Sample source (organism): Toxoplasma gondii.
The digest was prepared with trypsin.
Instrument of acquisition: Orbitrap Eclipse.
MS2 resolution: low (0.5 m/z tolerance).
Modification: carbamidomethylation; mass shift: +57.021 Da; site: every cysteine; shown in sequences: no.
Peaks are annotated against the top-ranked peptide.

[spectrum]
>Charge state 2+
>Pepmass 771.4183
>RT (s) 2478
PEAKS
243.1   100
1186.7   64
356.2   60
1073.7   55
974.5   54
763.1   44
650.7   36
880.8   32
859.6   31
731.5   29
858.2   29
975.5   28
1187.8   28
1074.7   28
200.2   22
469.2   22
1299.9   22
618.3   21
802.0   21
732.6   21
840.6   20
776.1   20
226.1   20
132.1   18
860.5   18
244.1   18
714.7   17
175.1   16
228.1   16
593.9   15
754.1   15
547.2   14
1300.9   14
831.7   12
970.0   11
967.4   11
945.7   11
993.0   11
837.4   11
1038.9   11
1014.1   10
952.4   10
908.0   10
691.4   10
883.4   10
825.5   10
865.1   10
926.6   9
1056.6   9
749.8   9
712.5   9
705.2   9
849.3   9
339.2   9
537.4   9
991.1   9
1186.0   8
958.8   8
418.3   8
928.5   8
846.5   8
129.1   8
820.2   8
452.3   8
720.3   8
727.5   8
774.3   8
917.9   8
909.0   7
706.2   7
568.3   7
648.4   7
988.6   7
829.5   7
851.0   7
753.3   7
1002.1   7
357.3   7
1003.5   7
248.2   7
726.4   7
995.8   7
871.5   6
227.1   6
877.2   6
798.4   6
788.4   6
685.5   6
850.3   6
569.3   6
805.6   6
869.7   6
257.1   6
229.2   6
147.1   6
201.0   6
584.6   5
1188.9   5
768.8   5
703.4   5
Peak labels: 175.1 -> y1+; 418.3 -> y3+; 547.2 -> y4+; 618.3 -> y5+; 731.5 -> y6+; 859.6 -> y7+; 974.5 -> y8+; 1073.7 -> y9+; 537.4 -> y9++; 1186.7 -> y10+; 593.9 -> y10++; 1299.9 -> y11+; 650.7 -> y11++; 714.7 -> y12++; 243.1 -> b2+; 356.2 -> b3+; 469.2 -> b4+; 568.3 -> b5+; 1056.6 -> y9-NH3+; 226.1 -> b2-NH3+; 339.2 -> b3-NH3+; 452.3 -> b4-NH3+; 357.3 -> b3+ 13C; 860.5 -> y7+ 13C; 975.5 -> y8+ 13C; 1074.7 -> y9+ 13C; 1187.8 -> y10+ 13C; 1300.9 -> y11+ 13C
Suggested sequence: NQILVDKLAEQDR - high, 99%
Elemental formula: C65H112N20O23
Calculated monoisotopic mass: 1540.8209 Da
Mass error: +0.7 ppm
Matched intensity: 50%
Cleavages seen: 11 of 12
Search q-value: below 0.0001
From protein: Uncharacterized protein (TGME49_227000, S8F125)
Position in protein: 958-970
Observed mass: 1540.822 Da